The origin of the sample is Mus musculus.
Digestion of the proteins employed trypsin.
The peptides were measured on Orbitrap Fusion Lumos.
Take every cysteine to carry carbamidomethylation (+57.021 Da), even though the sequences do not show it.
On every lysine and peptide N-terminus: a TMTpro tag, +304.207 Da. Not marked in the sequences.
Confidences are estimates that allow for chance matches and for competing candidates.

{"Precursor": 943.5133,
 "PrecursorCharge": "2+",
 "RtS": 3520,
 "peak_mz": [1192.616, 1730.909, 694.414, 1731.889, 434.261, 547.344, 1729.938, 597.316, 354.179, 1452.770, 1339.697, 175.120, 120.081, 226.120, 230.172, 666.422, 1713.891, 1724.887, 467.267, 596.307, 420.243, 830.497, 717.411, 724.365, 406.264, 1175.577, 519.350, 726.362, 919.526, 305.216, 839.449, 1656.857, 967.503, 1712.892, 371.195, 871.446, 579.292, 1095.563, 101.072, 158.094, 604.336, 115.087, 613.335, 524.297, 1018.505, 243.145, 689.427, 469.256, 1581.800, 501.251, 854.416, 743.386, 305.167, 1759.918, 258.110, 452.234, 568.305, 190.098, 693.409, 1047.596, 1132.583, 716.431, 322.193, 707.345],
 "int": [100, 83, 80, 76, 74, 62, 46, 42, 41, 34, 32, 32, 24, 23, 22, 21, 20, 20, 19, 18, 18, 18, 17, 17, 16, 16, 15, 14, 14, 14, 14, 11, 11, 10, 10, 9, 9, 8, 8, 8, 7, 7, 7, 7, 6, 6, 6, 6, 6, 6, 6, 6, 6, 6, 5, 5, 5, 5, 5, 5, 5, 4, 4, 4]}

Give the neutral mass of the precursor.
It is 1885.012 Da, since (m/z − 1.00728) × 2 gives that value.

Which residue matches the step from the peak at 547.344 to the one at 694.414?
Gap of 147.070 observed, consistent with residue mass 147.068 for phenylalanine (F).

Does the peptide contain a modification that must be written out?
No.

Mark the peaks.
175.120: y1, 322.193: y2, 469.256: y3, 597.316: y4, 726.362: y5, 839.449: y6, 967.503: y7, 1095.563: y8, 1192.616: y9, 1339.697: y10, 1452.770: y11, 434.261: b1, 547.344: b2, 694.414: b3, 919.526: b5, 1047.596: b6, 158.094: y1-NH3, 305.167: y2-NH3, 452.234: y3-NH3, 1175.577: y9-NH3, 406.264: a1, 519.350: a2, 666.422: a3, 226.120: int(PQ), 258.110: int(EQ), 354.179: int(PQQ), 371.195: int(QLE), 467.267: int(PQQL), 501.251: int(FPQQ), 596.307: int(PQQLE), 724.365: int(PQQLEQ), 101.072: imm(Q), 120.081: imm(F), 305.216: cleaved tag

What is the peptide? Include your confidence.
ELFPQQLEQFFR
Chance of being right: 0.99
Alternatives: none

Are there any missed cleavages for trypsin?
It has none.